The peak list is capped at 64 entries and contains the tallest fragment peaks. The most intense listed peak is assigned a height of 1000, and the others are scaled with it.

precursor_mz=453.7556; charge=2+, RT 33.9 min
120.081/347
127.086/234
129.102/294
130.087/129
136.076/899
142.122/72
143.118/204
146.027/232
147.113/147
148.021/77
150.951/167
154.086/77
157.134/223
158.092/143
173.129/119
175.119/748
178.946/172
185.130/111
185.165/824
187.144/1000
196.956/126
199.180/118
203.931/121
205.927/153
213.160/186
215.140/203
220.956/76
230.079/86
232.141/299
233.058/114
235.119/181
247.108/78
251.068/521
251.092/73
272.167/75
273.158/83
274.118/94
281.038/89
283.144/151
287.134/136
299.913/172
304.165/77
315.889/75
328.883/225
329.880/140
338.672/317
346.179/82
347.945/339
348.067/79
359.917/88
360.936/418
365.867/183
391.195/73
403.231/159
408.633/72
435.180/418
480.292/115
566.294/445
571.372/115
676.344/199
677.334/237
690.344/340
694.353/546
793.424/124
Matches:
#1 LVQYVER (99%)
Monoisotopic mass: 905.4971 Da; Matched intensity: 34%; Bond coverage: 6 of 6; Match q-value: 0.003; From protein: Phosphoenolpyruvate carboxylase (ppc, A0A918Q298); Position in protein: 79-85; Organism: Echinicola pacifica; Measured neutral mass: 905.497 Da; Stretches of unproven order: none
Peak labels: 175.119 (y1), 304.165 (y2), 403.231 (y3), 566.294 (y4), 694.353 (y5), 793.424 (y6), 213.160 (b2), 158.092 (y1-NH3), 287.134 (y2-NH3), 676.344 (y5-H2O), 338.672 (y5-H2O++), 185.165 (a2), 391.195 (int VQY), 136.076 (imm. Y)

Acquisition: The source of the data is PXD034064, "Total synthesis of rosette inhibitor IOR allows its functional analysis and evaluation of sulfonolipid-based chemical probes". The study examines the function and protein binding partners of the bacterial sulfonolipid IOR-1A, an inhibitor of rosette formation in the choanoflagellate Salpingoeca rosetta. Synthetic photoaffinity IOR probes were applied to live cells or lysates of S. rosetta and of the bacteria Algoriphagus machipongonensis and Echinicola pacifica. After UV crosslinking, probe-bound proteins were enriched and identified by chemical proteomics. Proteins were cut into peptides with trypsin.